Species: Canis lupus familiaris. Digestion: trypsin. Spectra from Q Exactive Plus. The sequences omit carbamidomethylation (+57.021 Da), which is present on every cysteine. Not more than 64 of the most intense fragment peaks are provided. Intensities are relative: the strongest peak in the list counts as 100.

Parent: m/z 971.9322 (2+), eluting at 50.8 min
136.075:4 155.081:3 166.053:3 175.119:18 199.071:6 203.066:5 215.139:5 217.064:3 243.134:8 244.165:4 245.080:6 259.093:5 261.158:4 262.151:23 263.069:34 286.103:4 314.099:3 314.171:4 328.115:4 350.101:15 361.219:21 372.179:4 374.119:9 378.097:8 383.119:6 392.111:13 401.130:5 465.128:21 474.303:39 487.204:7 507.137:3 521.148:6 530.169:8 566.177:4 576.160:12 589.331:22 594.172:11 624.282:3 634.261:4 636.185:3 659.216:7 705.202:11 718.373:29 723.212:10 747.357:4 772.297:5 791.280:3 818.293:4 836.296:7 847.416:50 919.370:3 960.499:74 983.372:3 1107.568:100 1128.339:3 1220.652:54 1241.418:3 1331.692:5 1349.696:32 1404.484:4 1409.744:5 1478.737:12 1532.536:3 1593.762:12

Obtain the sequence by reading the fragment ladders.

Precursor at m/z 971.9322 and 2+, hence neutral mass 1941.850 Da.

y ladder (C-terminus first), start = water + proton (19.018):
y1 175.119: +156.101 = R
y2 262.151: +87.032 = S
y3 361.219: +99.068 = V
y4 474.303: +113.084 = L/I
y5 589.331: +115.028 = D
y6 718.373: +129.042 = E
y7 847.416: +129.043 = E
y8 960.499: +113.083 = L/I
y9 1107.568: +147.069 = F
y10 1220.652: +113.084 = L/I
y11 1349.696: +129.044 = E
y12 1478.737: +129.041 = E
y13 1593.762: +115.025 = D
Remainder from the last y ion to MH+: 349.10 = an open gap

The b-ion series, read from the N-terminus, with a start of 1.007 (one proton):
b2 203.066: +202.059 = possibly A + M, or D + S (order not shown)
b3 350.101: +147.035 = M(+15.99)
b4 465.128: +115.027 = D
b5 594.172: +129.044 = E
b6 723.212: +129.040 = E
b7 836.296: +113.084 = L/I
b8 983.372: +147.076 = F

These singly charged ions give only part of the sequence: [202.059]M[+15.9949]DEELFLEEDLVSR. I and L are not distinguished.

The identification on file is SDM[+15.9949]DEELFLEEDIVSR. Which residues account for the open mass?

The gap of 202.059 is SD, calculated 202.059.
Its calculated mass is 1941.851 Da, and the precursor gives 1941.850.

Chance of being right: 0.99
Interpreted peaks:
  175.119 y1
  262.151 y2
  361.219 y3
  474.303 y4
  589.331 y5
  718.373 y6
  847.416 y7
  960.499 y8
  1107.568 y9
  1220.652 y10
  1349.696 y11
  1478.737 y12
  1593.762 y13
  203.066 b2
  350.101 b3
  465.128 b4
  594.172 b5
  723.212 b6
  836.296 b7
  983.372 b8
  1331.692 y11-H2O
  286.103 b3-CH4SO
  401.130 b4-CH4SO
  530.169 b5-CH4SO
  576.160 b5-H2O
  659.216 b6-CH4SO
  705.202 b6-H2O
  772.297 b7-CH4SO
  818.293 b7-H2O
  919.370 b8-CH4SO
  566.177 a5
  215.139 int(EL-CO)
  243.134 int(EL)
  259.093 int(EE)
  261.158 int(LF)
  263.069 int(DM[+15.9949])
  372.179 int(EEL)
  374.119 int(DEE)
  378.097 int(DM[+15.9949]D)
  392.111 int(M[+15.9949]DE)
  487.204 int(DEEL)
  507.137 int(DM[+15.9949]DE)